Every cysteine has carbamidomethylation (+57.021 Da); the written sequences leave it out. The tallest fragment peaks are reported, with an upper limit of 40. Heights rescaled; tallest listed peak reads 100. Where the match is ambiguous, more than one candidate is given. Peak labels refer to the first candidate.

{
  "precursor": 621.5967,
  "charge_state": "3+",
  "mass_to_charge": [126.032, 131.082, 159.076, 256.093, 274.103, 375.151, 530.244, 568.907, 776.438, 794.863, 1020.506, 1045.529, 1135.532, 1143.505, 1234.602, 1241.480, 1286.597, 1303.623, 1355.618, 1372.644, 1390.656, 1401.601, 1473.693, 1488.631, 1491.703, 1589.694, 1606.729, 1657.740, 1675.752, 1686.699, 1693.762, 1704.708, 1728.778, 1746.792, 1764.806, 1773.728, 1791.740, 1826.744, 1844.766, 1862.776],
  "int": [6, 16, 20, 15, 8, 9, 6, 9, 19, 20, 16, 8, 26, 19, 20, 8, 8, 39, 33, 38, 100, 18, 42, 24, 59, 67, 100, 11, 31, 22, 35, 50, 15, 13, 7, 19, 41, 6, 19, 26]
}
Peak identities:
131.082 → a2
159.076 → b2
256.093 → b3-H2O
274.103 → b3
375.151 → b4
568.907 → y14 3+
776.438 → y6
1020.506 → y8
1135.532 → y9
1234.602 → y10
1303.623 → y11-H3PO4
1390.656 → y12-H3PO4
1401.601 → y11
1488.631 → y12
1491.703 → y13-H3PO4
1589.694 → y13
1606.729 → y14-H3PO4
1686.699 → y14-H2O
1693.762 → y15-H3PO4
1704.708 → y14
1773.728 → y15-H2O
1791.740 → y15
1862.776 → parent
Shortlist:
  ASDTSS[Phospho]VDEDKETSRR (75%)
  ASDTS[Phospho]SVDEDKETSRR (25%)
These differ only in where the modification sits.

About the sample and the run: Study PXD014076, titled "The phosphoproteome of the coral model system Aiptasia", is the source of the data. Sample from Exaiptasia diaphana. Sample conditions: material: whole anemones; extract: TiO2 phosphopeptide enrichment after high pH fractionation. Digestion: trypsin. Processing: isotope clusters collapsed and converted to charge 1; other peaks left as measured.